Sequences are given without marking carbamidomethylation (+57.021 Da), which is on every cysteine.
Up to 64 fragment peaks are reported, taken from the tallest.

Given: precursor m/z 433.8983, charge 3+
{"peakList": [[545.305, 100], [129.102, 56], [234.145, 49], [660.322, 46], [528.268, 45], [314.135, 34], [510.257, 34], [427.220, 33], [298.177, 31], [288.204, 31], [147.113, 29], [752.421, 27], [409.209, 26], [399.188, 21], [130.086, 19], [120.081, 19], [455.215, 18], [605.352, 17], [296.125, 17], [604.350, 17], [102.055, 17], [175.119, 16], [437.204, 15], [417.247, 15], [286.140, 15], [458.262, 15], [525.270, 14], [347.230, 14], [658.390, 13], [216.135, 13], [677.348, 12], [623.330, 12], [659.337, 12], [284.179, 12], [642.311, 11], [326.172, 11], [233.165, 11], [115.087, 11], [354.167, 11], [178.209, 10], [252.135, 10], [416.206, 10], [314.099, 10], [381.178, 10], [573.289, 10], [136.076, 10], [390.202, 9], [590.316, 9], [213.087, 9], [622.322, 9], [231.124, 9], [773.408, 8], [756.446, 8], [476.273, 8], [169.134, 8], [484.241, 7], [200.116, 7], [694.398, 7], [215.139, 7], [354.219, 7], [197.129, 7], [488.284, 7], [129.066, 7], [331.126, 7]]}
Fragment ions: 102.055 = Imm-E, 175.119 = y1, 288.204 = y2, 417.247 = y3, 545.305 = y4, 642.311 = b5, 658.390 = y5
Peptide: (+42.01)-LDNEKIQELR (confidence 0.90)
Chemical formula: C55H94N16O20 | Stretches of unproven order: L1-K5

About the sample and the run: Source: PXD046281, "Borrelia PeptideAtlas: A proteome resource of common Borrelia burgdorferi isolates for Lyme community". Sample origin: Borreliella burgdorferi.